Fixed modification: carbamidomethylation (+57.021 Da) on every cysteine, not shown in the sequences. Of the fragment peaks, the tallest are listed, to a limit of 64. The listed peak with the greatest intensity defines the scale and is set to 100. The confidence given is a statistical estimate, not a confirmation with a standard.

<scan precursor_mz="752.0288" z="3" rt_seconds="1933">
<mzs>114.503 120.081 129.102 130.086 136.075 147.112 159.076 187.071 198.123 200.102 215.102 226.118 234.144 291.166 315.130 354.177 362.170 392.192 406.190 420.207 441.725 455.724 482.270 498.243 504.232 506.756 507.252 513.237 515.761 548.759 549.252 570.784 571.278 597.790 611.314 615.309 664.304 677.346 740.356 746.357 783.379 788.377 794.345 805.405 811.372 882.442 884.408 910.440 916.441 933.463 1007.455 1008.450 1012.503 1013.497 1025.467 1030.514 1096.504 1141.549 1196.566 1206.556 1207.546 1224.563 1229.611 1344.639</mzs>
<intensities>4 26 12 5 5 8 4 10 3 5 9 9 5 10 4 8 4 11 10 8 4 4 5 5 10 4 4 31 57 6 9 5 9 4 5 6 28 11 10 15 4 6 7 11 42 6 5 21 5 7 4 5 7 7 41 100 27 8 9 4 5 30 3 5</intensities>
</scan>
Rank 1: QRESYFVDAQPQQKEEGSK
ID confidence: very strong, 99%
Elemental formula: C96H148N28O35
Monoisotopic mass: 2253.0662 Da
Precursor mass error: -0.7 ppm
Share of listed intensity explained: 96%
Backbone bonds with an ion: 14 of 18
Marked peaks: y9 1030.514; y9++ 515.761; b6 811.372; b8 1025.467; b8++ 513.237; b10 1224.563; b5 664.304; b9 1096.504; imm(F) 120.081; b7 910.440; prec-NH3+++ 746.357; y1-H2O 129.102; y7 805.405; y6 677.346; b6++ 406.190; int PQQKEE 740.356; int DA 187.071; y3 291.166; b8-H2O++ 504.232; int QP 226.118; y5 549.252; a10 1196.566; y10-NH3++ 571.278; int VD 215.102; y10-NH3 1141.549; int QPQ 354.177; y1 147.112; y4 420.207; y9-NH3 1013.497; y9-H2O 1012.503; y8 933.463; b6-NH3 794.345; b9++ 548.759; y7-NH3 788.377; a7 882.442; y11++ 615.309; y12 1344.639; y10-H2O++ 570.784; int AQ 200.102; int PQQKE 611.314; y1-NH3 130.086; y8-NH3 916.441; b10-NH3 1207.546; y2 234.144; b8-NH3 1008.450; int PQQK 482.270; imm(Y) 136.075; b7++ 455.724; int FVD 362.170; int DA-CO 159.076; b8-H2O 1007.455; a6 783.379; y9-NH3++ 507.252; y9-H2O++ 506.756; b10-H2O 1206.556; int DAQ 315.130; y11 1229.611; int QP-CO 198.123

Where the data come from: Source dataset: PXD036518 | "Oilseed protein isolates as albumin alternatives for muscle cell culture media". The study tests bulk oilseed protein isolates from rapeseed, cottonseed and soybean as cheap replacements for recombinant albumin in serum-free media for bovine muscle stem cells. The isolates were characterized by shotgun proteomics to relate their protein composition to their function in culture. Experimental condition: organism: Glycine max; material: soybean protein isolate; extract: alkaline extraction, acid precipitation, soluble at pH 7.2, ultrafiltration 3 kDa. The proteins were cleaved with trypsin. Spectra were recorded on Orbitrap Exploris 480 using HCD fragmentation.